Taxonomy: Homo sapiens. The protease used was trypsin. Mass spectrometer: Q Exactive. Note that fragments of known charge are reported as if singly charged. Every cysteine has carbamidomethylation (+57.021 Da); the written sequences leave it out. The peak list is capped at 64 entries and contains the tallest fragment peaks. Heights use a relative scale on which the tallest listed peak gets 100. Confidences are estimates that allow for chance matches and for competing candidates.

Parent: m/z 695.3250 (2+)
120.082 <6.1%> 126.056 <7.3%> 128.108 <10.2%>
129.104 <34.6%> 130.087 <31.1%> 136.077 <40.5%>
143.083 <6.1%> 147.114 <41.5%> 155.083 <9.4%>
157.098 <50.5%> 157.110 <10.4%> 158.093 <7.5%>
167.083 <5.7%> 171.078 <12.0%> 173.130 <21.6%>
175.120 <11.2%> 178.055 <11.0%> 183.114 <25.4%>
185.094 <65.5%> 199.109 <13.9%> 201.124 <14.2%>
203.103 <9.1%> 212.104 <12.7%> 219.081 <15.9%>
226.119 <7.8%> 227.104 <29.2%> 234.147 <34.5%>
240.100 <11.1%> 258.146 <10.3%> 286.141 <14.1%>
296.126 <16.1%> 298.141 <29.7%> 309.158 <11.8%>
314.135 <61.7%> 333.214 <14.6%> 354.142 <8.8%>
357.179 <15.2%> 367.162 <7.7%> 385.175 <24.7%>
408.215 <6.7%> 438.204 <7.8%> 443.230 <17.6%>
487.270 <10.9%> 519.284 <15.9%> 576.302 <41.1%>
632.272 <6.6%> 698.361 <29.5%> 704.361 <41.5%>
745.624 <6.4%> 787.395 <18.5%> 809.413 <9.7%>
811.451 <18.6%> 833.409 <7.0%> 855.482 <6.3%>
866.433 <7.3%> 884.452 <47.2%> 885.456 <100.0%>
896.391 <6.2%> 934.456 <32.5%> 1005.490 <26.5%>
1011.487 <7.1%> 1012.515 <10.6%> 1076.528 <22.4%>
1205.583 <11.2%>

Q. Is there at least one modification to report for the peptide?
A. No.

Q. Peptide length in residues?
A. The peptide is 15 residues long.

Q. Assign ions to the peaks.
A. y1-H2O+ = 129.104; y1-NH3+ = 130.087; int AA = 143.083; y1+ = 147.114; a2+ = 157.098; b2-H2O+ = 167.083; b2+ = 185.094; int PE-CO = 199.109; int PE = 227.104; y2+ = 234.147; a3+ = 286.141; b3-H2O+ = 296.126; int PEA = 298.141; b3+ = 314.135; y3+ = 333.214; a4+ = 357.179; b4-H2O+ = 367.162; b4+ = 385.175; b5-H2O+ = 438.204; y5+ = 519.284; y8+ = 704.361; y9+ = 833.409; y10+ = 934.456; y11+ = 1005.490; y12+ = 1076.528; y13+ = 1205.583

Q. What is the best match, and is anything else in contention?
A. SPEAATEGGAGEVSK
Confidence in the match: 98%